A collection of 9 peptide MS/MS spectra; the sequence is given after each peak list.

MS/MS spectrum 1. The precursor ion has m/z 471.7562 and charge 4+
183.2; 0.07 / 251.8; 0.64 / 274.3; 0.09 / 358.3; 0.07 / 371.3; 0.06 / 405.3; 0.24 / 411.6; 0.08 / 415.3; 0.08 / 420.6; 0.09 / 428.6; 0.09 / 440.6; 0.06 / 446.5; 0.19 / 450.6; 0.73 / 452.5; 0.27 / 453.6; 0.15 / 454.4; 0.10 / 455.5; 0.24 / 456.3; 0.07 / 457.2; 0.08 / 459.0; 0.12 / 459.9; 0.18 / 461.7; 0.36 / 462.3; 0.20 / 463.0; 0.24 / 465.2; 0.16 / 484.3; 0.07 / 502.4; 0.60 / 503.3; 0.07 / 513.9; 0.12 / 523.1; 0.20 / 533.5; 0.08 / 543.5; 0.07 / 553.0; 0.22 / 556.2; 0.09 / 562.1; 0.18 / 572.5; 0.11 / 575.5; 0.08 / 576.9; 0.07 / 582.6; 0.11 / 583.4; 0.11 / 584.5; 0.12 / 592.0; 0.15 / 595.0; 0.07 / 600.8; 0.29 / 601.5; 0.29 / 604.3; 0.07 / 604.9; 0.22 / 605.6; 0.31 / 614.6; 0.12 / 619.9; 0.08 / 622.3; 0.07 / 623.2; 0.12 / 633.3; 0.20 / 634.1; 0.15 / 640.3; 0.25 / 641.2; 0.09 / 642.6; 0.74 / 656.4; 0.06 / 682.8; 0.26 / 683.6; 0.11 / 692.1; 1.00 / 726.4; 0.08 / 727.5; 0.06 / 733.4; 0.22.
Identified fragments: 274.3 -> y2 +VR, 405.3 -> y3 +M, 502.4 -> y4 +P, 251.8 -> y4++, 601.5 -> y5 +V, 523.1 -> y9++, 572.5 -> y10++ +V, 623.2 -> y11++ +T, 640.3 -> b6, 371.3 -> b7++ +T, 642.6 -> b12++, 692.1 -> b13++ +V, 461.7 -> b13+++, 484.3 -> y4-H2O, 583.4 -> y5-H2O, 183.2 -> b2-H2O, 503.3 -> y4 13C, 641.2 -> b6 13C
Ranking:
- SLRAPDTVEKADVPMVR | 0.99
Share of listed intensity explained: 43% | Precursor neutral mass: 1882.996 Da | Stretches of unproven order: S1-D6, E9-D12, V16-R17

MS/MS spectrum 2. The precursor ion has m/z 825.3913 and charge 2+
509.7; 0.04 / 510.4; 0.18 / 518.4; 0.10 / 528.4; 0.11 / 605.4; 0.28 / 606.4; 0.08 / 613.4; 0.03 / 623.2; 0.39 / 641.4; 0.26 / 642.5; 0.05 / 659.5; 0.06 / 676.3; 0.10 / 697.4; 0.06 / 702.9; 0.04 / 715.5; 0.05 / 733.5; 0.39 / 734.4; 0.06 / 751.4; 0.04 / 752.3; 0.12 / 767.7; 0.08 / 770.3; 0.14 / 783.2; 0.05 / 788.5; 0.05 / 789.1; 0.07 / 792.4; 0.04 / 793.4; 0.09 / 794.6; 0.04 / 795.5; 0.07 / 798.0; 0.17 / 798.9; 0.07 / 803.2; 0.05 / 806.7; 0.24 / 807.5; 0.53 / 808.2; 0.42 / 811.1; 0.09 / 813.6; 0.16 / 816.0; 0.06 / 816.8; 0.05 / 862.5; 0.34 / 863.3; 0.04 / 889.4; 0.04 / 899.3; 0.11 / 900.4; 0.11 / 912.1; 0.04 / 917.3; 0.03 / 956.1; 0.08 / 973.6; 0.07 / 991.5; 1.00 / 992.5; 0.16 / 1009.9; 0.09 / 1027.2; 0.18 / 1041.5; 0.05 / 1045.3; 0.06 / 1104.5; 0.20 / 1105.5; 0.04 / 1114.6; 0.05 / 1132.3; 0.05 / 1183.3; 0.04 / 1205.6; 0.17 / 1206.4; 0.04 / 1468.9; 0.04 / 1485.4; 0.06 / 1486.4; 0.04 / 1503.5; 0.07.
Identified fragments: 518.4 -> y5, 605.4 -> y6 +S, 676.3 -> y7 +A, 733.5 -> y8 +G, 862.5 -> y9 +E, 991.5 -> y10 +E, 1104.5 -> y11 +I, 1205.6 -> y12 +T, 788.5 -> b8, 917.3 -> b9 +E, 1045.3 -> b11 +GA, 715.5 -> y8-H2O, 973.6 -> y10-H2O, 641.4 -> b7-H2O, 770.3 -> b8-H2O, 1114.6 -> b12-H2O, 889.4 -> a9, 606.4 -> y6 13C, 642.5 -> b7-H2O 13C, 734.4 -> y8 13C, 992.5 -> y10 13C, 1105.5 -> y11 13C, 1206.4 -> y12 13C
Ranking:
- EGGSNTIEEGASSNAVK | 0.90
Share of listed intensity explained: 47% | Precursor neutral mass: 1648.768 Da | Stretches of unproven order: E1-N5, S13-K17

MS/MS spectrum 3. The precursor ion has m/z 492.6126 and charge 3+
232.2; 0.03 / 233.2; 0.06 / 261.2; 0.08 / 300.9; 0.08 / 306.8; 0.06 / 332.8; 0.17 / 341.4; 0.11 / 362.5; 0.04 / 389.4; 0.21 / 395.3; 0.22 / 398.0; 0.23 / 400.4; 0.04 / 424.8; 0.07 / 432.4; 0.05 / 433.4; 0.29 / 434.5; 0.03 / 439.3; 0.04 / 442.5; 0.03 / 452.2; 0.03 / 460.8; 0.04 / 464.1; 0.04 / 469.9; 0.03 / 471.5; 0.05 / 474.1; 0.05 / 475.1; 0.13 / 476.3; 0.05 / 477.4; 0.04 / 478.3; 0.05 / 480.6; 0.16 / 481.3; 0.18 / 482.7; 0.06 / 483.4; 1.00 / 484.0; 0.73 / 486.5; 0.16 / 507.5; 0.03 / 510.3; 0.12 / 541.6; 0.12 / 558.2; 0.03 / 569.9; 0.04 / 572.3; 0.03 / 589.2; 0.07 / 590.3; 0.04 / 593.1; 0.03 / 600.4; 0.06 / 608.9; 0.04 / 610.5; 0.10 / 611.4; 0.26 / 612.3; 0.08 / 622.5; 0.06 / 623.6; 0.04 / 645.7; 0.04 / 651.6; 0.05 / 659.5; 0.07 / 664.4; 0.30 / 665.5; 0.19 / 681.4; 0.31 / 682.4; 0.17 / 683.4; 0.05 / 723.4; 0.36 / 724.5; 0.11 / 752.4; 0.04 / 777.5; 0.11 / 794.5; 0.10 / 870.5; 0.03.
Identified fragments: 395.3 -> y3 +GYR, 510.3 -> y4 +D, 611.4 -> y5 +T, 682.4 -> y6 +A, 400.4 -> b4, 610.5 -> b6 +PI, 681.4 -> b7 +A, 341.4 -> b7++, 794.5 -> b8 +I, 398.0 -> b8++, 433.4 -> b9++ +A, 483.4 -> b10++ +T, 541.6 -> b11++ +D, 569.9 -> b12++ +G, 481.3 -> y9-H2O++, 475.1 -> b10-H2O++, 664.4 -> y6-H2O or b7-NH3, 777.5 -> y7-H2O or b8-NH3, 612.3 -> y5 13C, 683.4 -> y6 13C
Ranking:
- KISAPIAIATDGYR | 0.99
Share of listed intensity explained: 51% | Precursor neutral mass: 1474.816 Da | Stretches of unproven order: K1-A4, P5-I6, Y13-R14

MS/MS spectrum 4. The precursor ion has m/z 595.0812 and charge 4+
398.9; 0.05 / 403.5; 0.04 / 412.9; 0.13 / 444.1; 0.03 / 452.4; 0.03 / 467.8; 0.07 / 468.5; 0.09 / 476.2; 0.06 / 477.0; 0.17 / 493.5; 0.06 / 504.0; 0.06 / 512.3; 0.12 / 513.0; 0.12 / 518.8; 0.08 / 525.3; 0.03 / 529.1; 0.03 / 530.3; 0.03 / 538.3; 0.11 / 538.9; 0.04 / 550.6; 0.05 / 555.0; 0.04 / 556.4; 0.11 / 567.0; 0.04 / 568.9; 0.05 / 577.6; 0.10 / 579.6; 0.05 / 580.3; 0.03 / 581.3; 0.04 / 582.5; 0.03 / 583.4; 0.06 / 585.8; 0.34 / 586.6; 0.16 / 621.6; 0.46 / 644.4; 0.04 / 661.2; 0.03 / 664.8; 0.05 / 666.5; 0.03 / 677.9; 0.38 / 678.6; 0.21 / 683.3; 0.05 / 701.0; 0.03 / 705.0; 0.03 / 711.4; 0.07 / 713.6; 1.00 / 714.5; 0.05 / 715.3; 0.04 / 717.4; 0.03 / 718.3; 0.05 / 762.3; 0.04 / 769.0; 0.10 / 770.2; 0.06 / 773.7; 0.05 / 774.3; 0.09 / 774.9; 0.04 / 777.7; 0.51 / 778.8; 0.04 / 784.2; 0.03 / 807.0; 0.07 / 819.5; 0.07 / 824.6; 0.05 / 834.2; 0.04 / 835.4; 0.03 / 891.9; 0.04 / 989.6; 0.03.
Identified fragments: 585.8 -> y11++, 621.6 -> y12++ +A, 677.9 -> y13++ +L, 713.6 -> y14++ +A, 777.7 -> y15++ +Q, 518.8 -> y15+++, 556.4 -> y16+++ +L, 525.3 -> b5, 711.4 -> b7 +AD, 824.6 -> b8 +L, 412.9 -> b8++, 477.0 -> b9++ +Q, 512.3 -> b10++ +A
Ranking:
- KPLSVADLQALANAVDNPVKDAK | 0.99
Share of listed intensity explained: 55% | Precursor neutral mass: 2376.296 Da | Stretches of unproven order: K1-V5, A6-D7, N13-K23

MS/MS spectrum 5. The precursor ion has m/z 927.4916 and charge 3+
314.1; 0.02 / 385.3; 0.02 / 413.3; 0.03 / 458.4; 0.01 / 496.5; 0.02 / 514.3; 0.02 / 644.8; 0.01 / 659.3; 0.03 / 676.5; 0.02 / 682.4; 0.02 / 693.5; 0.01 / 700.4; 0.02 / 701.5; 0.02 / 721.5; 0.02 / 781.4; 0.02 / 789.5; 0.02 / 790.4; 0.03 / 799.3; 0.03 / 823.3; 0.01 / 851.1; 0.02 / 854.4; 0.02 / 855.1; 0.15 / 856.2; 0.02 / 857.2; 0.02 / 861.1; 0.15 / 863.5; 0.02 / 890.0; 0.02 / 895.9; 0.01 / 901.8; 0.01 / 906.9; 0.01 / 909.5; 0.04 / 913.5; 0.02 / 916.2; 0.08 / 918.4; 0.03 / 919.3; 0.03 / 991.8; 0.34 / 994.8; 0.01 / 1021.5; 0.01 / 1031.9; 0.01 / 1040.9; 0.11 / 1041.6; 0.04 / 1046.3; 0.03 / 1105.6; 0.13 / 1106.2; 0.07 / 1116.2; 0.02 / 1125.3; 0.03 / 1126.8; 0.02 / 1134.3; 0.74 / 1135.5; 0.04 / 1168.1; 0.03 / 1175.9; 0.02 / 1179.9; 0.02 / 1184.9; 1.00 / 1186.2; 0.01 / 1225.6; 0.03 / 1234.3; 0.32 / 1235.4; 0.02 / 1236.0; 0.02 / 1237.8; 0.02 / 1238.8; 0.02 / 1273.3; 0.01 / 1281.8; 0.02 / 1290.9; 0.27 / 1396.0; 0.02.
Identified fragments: 857.2 -> y16++, 991.8 -> y19++ +PTA, 1040.9 -> y20++ +V, 1105.6 -> y21++ +E, 1134.3 -> y22++ +G, 1184.9 -> y23++ +T, 1234.3 -> y24++ +V, 1290.9 -> y25++ +L, 861.1 -> y25+++, 314.1 -> b3 +TVL, 413.3 -> b4 +V, 514.3 -> b5 +T, 700.4 -> b7 +GE, 799.3 -> b8 +V, 781.4 -> b8-H2O, 385.3 -> a4, 855.1 -> y25-H2O+++ or y25-NH3+++
Ranking:
- TVLVTGEVPTAAALDHLTAQAPSQDFK | 0.90
Share of listed intensity explained: 76% | Precursor neutral mass: 2779.453 Da | Stretches of unproven order: T1-V2, P9-A11, A12-K27

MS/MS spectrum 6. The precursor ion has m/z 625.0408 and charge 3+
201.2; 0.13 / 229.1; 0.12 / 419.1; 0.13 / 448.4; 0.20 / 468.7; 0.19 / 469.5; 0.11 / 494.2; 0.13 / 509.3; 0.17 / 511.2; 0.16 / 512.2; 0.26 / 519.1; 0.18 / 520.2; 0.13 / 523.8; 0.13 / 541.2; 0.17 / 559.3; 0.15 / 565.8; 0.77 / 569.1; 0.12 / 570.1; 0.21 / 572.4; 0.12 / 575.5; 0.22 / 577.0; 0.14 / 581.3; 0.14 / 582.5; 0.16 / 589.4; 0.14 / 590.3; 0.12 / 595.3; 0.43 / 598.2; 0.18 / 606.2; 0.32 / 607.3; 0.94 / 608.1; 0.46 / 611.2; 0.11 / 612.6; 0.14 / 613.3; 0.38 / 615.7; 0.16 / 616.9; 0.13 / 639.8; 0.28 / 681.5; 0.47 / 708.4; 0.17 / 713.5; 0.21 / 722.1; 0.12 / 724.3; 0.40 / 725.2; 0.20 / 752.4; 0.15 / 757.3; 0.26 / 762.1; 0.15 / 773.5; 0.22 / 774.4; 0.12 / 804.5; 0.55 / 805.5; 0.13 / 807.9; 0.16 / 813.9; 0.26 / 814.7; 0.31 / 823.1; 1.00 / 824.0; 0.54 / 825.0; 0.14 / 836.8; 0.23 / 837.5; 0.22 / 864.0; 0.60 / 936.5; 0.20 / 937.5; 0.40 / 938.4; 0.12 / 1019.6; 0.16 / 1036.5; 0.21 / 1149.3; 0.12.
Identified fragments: 595.3 -> y5, 708.4 -> y6 +I, 937.5 -> y8 +ND, 1036.5 -> y9 +V, 575.5 -> y10++ +L, 681.5 -> y12++ +IV, 773.5 -> y14++ +AL, 823.1 -> y15++ +V, 229.1 -> b2 +DI, 512.2 -> b5 +VAL, 724.3 -> b7 +IV, 837.5 -> b8 +L, 419.1 -> b8++, 936.5 -> b9 +V, 639.8 -> b12++ +NDI, 713.5 -> b13++ +F, 757.3 -> b14++ +S, 864.0 -> b16++ +LT, 607.3 -> b6-H2O, 804.5 -> b15-H2O++, 813.9 -> b15++ or y15-H2O++, 608.1 -> b6-H2O 13C, 725.2 -> b7 13C, 938.4 -> y8 13C
Ranking:
- DIVALIVLVNDIFSLTK | 0.99
Share of listed intensity explained: 52% | Precursor neutral mass: 1872.101 Da | Stretches of unproven order: D1-I2, A4-L5, I6-V7, N10-D11, L15-T16

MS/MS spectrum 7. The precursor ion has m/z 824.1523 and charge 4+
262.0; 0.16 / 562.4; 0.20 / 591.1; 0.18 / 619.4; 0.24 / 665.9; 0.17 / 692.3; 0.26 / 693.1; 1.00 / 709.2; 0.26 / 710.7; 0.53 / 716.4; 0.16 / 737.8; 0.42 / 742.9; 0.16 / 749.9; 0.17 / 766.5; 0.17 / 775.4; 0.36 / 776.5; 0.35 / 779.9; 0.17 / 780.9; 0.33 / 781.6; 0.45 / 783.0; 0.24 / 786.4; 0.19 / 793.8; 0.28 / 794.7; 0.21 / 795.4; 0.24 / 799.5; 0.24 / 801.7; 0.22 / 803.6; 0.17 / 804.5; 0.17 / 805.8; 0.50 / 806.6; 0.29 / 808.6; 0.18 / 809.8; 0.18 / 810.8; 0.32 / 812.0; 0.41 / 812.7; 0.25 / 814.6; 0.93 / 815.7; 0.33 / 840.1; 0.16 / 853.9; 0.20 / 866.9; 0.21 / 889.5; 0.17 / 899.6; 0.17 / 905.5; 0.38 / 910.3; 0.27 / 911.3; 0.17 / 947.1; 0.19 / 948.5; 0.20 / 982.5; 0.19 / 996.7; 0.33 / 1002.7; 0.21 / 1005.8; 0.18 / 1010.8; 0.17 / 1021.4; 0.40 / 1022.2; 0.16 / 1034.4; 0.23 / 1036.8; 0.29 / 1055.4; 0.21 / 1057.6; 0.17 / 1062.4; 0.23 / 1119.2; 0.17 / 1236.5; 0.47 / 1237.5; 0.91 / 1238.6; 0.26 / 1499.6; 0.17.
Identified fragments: 562.4 -> y6, 665.9 -> y13++, 737.8 -> y15++ +GS, 781.6 -> y16++ +S, 947.1 -> y19++ +DSE, 1119.2 -> y23++, 1057.6 -> b11, 866.9 -> b18++, 910.3 -> b19++ +S, 982.5 -> b21++ +GS, 1499.6 -> b16-NH3, 889.5 -> y9 or y18++
Ranking:
- VITTGENITGASSGIDSESGSPMVNITLDSAGGR | 0.90
Share of listed intensity explained: 15% | Precursor neutral mass: 3292.580 Da | Stretches of unproven order: V1-A11, S12-I15, D16-E18, G20-S21, P22-L28, D29-R34

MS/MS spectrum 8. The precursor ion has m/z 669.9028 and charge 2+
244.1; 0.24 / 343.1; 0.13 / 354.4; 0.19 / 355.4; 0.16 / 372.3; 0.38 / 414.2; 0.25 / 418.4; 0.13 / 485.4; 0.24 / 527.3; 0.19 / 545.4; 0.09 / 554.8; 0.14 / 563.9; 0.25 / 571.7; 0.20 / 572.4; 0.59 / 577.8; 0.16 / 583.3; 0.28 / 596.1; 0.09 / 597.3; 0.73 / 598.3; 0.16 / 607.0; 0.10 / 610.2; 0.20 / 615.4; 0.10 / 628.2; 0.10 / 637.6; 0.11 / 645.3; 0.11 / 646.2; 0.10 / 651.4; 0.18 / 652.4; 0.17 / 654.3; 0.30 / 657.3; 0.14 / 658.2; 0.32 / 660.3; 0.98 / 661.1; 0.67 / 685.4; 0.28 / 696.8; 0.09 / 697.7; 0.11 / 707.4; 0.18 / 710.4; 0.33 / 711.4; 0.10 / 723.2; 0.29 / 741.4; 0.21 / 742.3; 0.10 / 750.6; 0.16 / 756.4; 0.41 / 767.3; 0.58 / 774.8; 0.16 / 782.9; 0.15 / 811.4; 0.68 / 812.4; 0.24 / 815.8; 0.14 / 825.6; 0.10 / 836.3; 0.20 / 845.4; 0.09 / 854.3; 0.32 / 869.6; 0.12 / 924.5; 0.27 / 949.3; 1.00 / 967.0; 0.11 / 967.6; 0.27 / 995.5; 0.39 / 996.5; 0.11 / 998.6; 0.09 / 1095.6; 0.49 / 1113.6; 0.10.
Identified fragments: 244.1 -> y2 +PK, 372.3 -> y3 +Q, 485.4 -> y4 +I, 572.4 -> y5 +S, 685.4 -> y6 +I, 756.4 -> y7 +A, 869.6 -> y8 +I, 998.6 -> y9 +E, 563.9 -> y10++ +Q, 583.3 -> b5, 654.3 -> b6 +A, 767.3 -> b7 +I, 967.6 -> b9 +SI, 1095.6 -> b10 +Q
Ranking:
- VLQEIAISIQPK | 0.99
Share of listed intensity explained: 28% | Precursor neutral mass: 1337.791 Da | Stretches of unproven order: V1-L2, P11-K12

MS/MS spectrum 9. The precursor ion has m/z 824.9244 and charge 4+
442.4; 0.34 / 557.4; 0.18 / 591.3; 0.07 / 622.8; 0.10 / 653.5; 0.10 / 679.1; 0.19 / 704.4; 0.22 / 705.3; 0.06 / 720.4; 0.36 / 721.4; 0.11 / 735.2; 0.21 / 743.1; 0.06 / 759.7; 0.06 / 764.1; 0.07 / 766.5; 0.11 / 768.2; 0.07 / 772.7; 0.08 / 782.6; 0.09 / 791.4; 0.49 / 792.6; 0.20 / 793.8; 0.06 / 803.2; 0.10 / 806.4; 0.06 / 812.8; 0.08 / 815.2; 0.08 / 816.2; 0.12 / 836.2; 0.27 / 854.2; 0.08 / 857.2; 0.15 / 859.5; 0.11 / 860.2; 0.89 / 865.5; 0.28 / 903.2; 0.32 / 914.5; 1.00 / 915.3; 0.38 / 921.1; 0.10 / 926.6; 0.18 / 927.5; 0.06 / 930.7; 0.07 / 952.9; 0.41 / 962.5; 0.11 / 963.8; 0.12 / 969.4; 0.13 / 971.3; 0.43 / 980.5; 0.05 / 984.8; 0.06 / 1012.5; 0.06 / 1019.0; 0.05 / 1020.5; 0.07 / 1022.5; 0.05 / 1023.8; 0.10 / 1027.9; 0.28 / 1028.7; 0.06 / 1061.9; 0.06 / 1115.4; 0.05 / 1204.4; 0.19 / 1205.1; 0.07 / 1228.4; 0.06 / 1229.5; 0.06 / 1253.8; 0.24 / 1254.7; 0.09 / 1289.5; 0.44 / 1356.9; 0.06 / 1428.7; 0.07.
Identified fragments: 442.4 -> y4, 557.4 -> y5 +D, 720.4 -> y6 +Y, 791.4 -> y7 +A, 743.1 -> y13++, 857.2 -> y15++ +NN, 914.5 -> y16++ +D, 971.3 -> y17++ +I, 1027.9 -> y18++ +L, 865.5 -> y22+++, 903.2 -> y23+++ +L, 926.6 -> y24+++ +A, 969.4 -> y25+++ +Q, 1023.8 -> y26+++ +Y, 591.3 -> b5, 704.4 -> b6 +L, 1356.9 -> b11, 679.1 -> b11++, 1020.5 -> b17++, 1204.4 -> b20++ +THE, 803.2 -> b20+++, 1253.8 -> b21++ +V, 836.2 -> b21+++, 1289.5 -> b22++ +A, 860.2 -> b22+++, 952.9 -> b24+++ +YD, 705.3 -> b6 13C, 721.4 -> y6 13C, 792.6 -> y7 13C
Ranking:
- IDYQALKPWQLIDNNNITHEVAYDPLGR | 0.99
Share of listed intensity explained: 71% | Precursor neutral mass: 3295.668 Da | Stretches of unproven order: I1-D2, K7-Q10, N16-I17, T18-E20, P25-R28

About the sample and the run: Species in the dataset: Bathymodiolus thermophilus and Bathymodiolus azoricus. Protease for the digest: trypsin. The fragment scans are low resolution (about ±0.5 m/z).